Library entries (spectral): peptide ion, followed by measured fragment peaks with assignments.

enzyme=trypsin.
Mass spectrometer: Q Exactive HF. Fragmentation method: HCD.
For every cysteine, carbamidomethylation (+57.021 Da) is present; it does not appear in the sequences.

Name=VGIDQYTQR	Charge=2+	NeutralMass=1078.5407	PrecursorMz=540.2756
208.72 / 100,
810.38 / 97 [y6],
193.10 / 83,
416.26 / 76,
980.48 / 65 [y8],
303.18 / 59 [y2],
136.08 / 53 [immonium Y],
175.12 / 53 [y1],
567.29 / 50 [y4],
695.34 / 41 [y5],
302.07 / 38,
221.09 / 35,
129.10 / 33 [a2],
143.12 / 17,
404.22 / 16 [y3],
147.11 / 16,
835.41 / 14,
764.39 / 14,
627.35 / 13,
226.12 / 13,
500.29 / 13,
211.01 / 12,
522.25 / 12,
842.48 / 12,
729.39 / 11,
130.09 / 11,
428.21 / 11,
639.36 / 10,
249.16 / 10,
318.18 / 9,
215.14 / 9,
385.21 / 9 [b4],
693.36 / 9,
244.09 / 9 [DQ internal],
268.17 / 9,
745.37 / 8,
391.91 / 8,
371.35 / 7
Confidence in the match: 0.99

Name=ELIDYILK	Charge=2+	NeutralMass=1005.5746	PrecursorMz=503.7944
302.09 / 100,
651.37 / 50 [y5],
764.45 / 34 [y6],
260.20 / 34 [y2],
215.14 / 20 [a2],
197.13 / 19,
147.11 / 14 [y1],
392.18 / 14 [IDY internal],
130.09 / 13 [y1-NH3],
442.23 / 12,
536.34 / 11 [y4],
104.46 / 9,
106.75 / 8,
179.94 / 8,
106.95 / 8,
253.58 / 8,
182.68 / 8
Confidence in the match: 0.99

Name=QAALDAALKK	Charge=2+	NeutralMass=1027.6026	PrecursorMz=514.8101
505.80 / 100 [parent-H2O++],
506.30 / 82 [parent-NH3++],
645.39 / 50 [y6],
129.10 / 45 [y1-H2O],
829.52 / 31 [y8],
530.37 / 24 [y5],
275.21 / 23 [y2],
147.11 / 23 [y1],
209.05 / 21,
758.48 / 18 [y7],
200.10 / 17 [b2],
736.40 / 16 [b8-H2O],
172.11 / 15 [a2],
623.32 / 14 [b7-H2O],
155.08 / 13,
182.09 / 11 [b2-H2O],
130.09 / 11 [y1-NH3],
339.20 / 10,
379.74 / 10 [y7++],
481.24 / 10 [b5-H2O],
271.14 / 10 [b3],
459.33 / 9 [y4],
482.23 / 8 [b5-NH3],
371.19 / 8 [AALD internal],
900.55 / 8 [y9],
258.11 / 8 [DAA internal],
253.13 / 8 [b3-H2O],
388.29 / 7 [y3],
154.10 / 7,
183.08 / 7 [b2-NH3],
254.11 / 7 [b3-NH3],
302.07 / 6,
242.19 / 5 [LK internal],
864.49 / 5 [b9-H2O],
101.07 / 5 [a1],
367.20 / 4 [b4-NH3],
173.13 / 4,
157.13 / 4 [AL-CO internal],
226.12 / 4,
624.30 / 4 [b7-NH3],
553.26 / 4 [b6-NH3],
302.11 / 3,
300.15 / 3 [ALD internal],
229.12 / 3 [LD internal],
136.08 / 3,
415.26 / 3 [y8++],
257.20 / 3 [y2-H2O],
552.27 / 3 [b6-H2O],
496.79 / 3,
185.13 / 3 [AL internal],
201.12 / 3 [LD-CO internal],
366.21 / 3 [b4-H2O],
442.23 / 3,
687.39 / 3,
143.12 / 2,
450.77 / 2 [y9++],
390.67 / 2,
856.77 / 2,
426.72 / 2,
1062.57 / 2,
1051.43 / 2,
240.13 / 2,
102.06 / 2
Confidence in the match: 0.99

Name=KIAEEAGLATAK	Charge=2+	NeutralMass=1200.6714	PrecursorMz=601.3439
129.10 / 100 [y1-H2O],
960.50 / 52 [y10],
209.85 / 32,
147.11 / 22 [y1],
302.10 / 20,
1073.59 / 18 [y11],
143.12 / 9,
197.17 / 9,
130.09 / 8 [y1-NH3],
209.82 / 8,
228.13 / 8,
209.87 / 8,
175.12 / 6,
261.16 / 6,
101.11 / 6 [a1],
760.42 / 6 [y8],
319.20 / 6 [y3],
631.38 / 6 [y7],
1055.56 / 6,
644.33 / 6,
902.42 / 6,
675.38 / 6,
218.15 / 6 [y2],
696.58 / 6,
226.12 / 5,
197.13 / 5,
592.79 / 5,
615.33 / 5,
565.26 / 5,
242.19 / 5 [b2],
121.80 / 5,
454.57 / 5,
113.96 / 4,
136.08 / 4
Confidence in the match: 0.99

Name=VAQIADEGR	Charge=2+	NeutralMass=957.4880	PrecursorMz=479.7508
547.25 / 100 [y5],
660.33 / 86 [y6],
299.17 / 55 [b3],
385.69 / 50 [y7-H2O++],
361.18 / 40 [y3],
171.11 / 39 [b2],
788.39 / 36 [y7],
101.07 / 36 [immonium Q],
476.21 / 30 [y4],
143.12 / 30 [a2],
279.97 / 24,
859.42 / 21 [y8],
200.10 / 21 [AQ internal],
209.34 / 20,
232.14 / 19 [y2],
771.36 / 18 [y7-NH3],
197.13 / 11,
302.10 / 10 [DEG internal],
214.15 / 10 [QI-CO internal],
196.14 / 4,
274.13 / 4 [y5++],
242.15 / 4 [QI internal],
175.12 / 4 [y1],
412.25 / 3 [b4],
770.39 / 3 [y7-H2O],
271.18 / 3 [a3],
296.16 / 3,
824.41 / 3,
171.15 / 3,
458.20 / 2 [y4-H2O],
421.71 / 2 [y8-NH3++],
891.96 / 2,
837.97 / 2,
268.16 / 2,
271.14 / 2,
423.09 / 2,
128.12 / 2
Confidence in the match: 0.99